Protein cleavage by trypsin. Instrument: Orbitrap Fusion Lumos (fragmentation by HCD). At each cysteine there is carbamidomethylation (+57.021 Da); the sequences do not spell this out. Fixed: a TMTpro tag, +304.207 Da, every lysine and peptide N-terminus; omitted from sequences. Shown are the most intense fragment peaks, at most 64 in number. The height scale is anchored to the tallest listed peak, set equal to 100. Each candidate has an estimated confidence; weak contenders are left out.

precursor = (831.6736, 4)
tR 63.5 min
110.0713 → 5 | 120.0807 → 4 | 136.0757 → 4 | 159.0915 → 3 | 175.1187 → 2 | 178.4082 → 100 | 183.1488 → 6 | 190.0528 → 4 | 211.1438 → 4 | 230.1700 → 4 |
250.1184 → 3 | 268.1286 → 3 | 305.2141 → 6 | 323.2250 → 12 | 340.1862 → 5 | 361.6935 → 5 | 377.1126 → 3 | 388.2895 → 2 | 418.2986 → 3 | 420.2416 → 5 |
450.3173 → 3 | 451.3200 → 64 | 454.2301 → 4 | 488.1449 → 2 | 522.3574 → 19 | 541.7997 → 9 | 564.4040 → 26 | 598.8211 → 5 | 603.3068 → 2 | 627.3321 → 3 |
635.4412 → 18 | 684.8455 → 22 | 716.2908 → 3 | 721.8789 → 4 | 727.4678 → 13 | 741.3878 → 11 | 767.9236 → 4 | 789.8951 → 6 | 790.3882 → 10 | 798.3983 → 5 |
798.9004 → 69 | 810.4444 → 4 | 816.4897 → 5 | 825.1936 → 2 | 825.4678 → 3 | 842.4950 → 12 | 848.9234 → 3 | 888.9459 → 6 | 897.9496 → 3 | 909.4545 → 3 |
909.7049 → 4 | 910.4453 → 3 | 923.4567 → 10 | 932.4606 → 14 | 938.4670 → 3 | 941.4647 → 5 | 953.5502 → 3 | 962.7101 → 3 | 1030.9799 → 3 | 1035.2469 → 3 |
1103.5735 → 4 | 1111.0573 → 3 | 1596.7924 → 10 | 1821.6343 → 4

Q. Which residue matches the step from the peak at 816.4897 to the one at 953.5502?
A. Observed 137.0605, residue mass 137.0589, matched to histidine (H).

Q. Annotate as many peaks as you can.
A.
798.9004: b12^2
451.3200: y1
564.4040: y2
684.8455: b10^2
932.4606: b15-H2O^2
727.4678: y3
842.4950: y4
741.3878: b11^2
1596.7924: b12
790.3882: b12-NH3^2
541.7997: b7^2
888.9459: b14-H2O^2
789.8951: b12-H2O^2
305.2141: whole tag
183.1488: internal PL-CO
340.1862: internal PLE
110.0713: imm. H
598.8211: b8^2
816.4897: b5
941.4647: b15^2
211.1438: internal PL
136.0757: imm. Y
1103.5735: y6
454.2301: internal PLEN
721.8789: y9^2
716.2908: internal PLENM(ox)D
897.9496: b14^2
418.2986: b1
627.3321: b9^2
1111.0573: b18^2
953.5502: b6
377.1126: internal NM(ox)D
825.4678: y4-NH3

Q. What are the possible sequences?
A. LLNGNHENGDLDPTSPLENM(ox)DYIK
Certainty: very high
Lower-ranked matches: none in contention

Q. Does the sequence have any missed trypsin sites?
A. No missed cleavages.